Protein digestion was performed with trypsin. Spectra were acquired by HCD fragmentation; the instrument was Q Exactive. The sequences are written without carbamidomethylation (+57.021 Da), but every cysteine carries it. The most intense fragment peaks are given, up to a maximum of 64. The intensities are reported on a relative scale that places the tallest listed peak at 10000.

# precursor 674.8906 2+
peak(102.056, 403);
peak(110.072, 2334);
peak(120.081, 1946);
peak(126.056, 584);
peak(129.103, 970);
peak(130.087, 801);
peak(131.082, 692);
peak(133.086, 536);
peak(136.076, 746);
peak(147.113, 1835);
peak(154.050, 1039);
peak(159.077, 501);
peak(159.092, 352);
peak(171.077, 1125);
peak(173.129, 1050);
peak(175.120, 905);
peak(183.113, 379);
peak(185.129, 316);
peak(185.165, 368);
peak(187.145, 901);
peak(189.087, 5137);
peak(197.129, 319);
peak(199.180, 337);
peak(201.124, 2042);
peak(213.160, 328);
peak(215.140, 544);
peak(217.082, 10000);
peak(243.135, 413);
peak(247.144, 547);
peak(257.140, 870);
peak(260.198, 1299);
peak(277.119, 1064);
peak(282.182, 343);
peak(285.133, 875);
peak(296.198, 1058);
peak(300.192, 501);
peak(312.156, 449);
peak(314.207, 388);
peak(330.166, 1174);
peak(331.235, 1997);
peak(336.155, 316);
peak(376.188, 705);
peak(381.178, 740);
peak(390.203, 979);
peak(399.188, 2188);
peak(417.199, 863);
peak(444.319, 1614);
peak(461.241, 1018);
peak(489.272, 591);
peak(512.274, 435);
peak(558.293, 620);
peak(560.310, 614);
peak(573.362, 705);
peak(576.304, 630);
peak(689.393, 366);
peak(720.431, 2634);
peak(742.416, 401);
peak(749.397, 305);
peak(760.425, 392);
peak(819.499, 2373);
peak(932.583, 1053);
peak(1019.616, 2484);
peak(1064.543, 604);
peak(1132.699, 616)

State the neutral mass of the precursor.
1347.767 Da [(m/z − 1.00728) × 2].

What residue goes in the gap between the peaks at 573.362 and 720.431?
Taking the difference yields 147.069, in agreement with phenylalanine (F), residue mass 147.068.

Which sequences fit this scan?
SEISLVFEIALK
How sure: 99%
Other contenders: none found

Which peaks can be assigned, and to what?
217.082: b2
189.087: a2
720.431: y6
1019.616: y9
819.499: y7
399.188: b4-H2O
201.124: internal IS
331.235: y3
120.081: F immonium
147.113: y1
444.319: y4
260.198: y2
330.166: b3
277.119: internal FE
932.583: y8
173.129: internal IS-CO
461.241: internal FEIA
390.203: internal FEI
129.103: y1-H2O
417.199: b4
130.087: y1-NH3
376.188: internal VFE
573.362: y5
1132.699: y10
489.272: internal LVFE
247.144: internal VF
215.140: internal EI-CO
300.192: internal SLV
312.156: b3-H2O
512.274: b5-H2O
243.135: internal EI
102.056: E immonium
314.207: y3-NH3
183.113: internal IS-H2O
185.165: internal LV-CO
282.182: internal SLV-H2O
213.160: internal LV
185.129: internal IA

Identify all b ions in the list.
b2, b3 and b4.

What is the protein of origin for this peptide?
Double-stranded RNA-binding protein Staufen homolog 2 (STAU2, Q9NUL3), residues 207 to 218.